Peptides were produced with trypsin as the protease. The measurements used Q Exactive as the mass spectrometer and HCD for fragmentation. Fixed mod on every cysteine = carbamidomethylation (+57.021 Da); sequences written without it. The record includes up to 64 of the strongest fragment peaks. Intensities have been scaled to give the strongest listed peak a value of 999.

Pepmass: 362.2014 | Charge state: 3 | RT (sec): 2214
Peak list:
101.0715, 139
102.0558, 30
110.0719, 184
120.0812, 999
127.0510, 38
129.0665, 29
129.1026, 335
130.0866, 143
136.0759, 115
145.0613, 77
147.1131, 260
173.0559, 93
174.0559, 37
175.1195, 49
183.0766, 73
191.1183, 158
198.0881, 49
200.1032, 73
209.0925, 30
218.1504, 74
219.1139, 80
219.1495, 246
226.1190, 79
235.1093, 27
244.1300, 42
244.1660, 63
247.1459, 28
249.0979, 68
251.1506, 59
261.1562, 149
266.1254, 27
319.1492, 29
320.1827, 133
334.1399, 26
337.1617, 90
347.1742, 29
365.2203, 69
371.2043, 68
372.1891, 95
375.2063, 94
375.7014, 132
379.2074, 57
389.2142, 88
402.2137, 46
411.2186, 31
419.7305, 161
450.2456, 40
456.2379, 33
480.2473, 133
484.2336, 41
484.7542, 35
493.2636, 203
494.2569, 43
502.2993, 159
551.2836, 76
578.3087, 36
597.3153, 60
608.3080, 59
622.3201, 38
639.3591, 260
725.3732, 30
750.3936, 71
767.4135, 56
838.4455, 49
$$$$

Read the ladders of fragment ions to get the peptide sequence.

For precursor m/z 362.2014 and charge 3+: neutral mass 1083.582 Da.

y series, C-terminal residue first, counted from water plus a proton (19.018):
y1 147.1131: +128.0953 = K
y2 261.1562: +114.0431 = N
y3 389.2142: +128.0580 = Q
y4 502.2993: +113.0851 = L/I
y5 639.3591: +137.0598 = H
y6 767.4135: +128.0544 = Q
y7 838.4455: +71.0320 = A
Remainder from the last y ion to MH+: 246.14 = possibly F + V (order not shown)

Sequence with mass gaps: <246.14>AQHLQNK. L = Leu or Ile.

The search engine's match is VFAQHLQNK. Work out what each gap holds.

VF accounts for the 246.14 gap (calc. 246.137).
Whole peptide: calculated 1083.583 Da, measured 1083.582.

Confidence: 99%
Assigned peaks:
y1	147.1131
y2	261.1562
y3	389.2142
y4	502.2993
y5	639.3591
y5^2	320.1827
y6	767.4135
y7	838.4455
y7^2	419.7305
y8^2	493.2636
b2	247.1459
y1-H2O	129.1026
y1-NH3	130.0866
y2-NH3	244.1300
y3-H2O	371.2043
y3-NH3	372.1891
y6-NH3	750.3936
y6-NH3^2	375.7014
y7-NH3^2	411.2186
y8-NH3^2	484.7542
a2	219.1495
FA-CO internal	191.1183
AQ internal	200.1032
FA internal	219.1139
HL internal	251.1506
QH internal	266.1254
AQH internal	337.1617
FAQ internal	347.1742
QHL internal	379.2074
AQHL internal	450.2456
FAQH internal	484.2336
imm(Q)	101.0715
imm(H)	110.0719
imm(F)	120.0812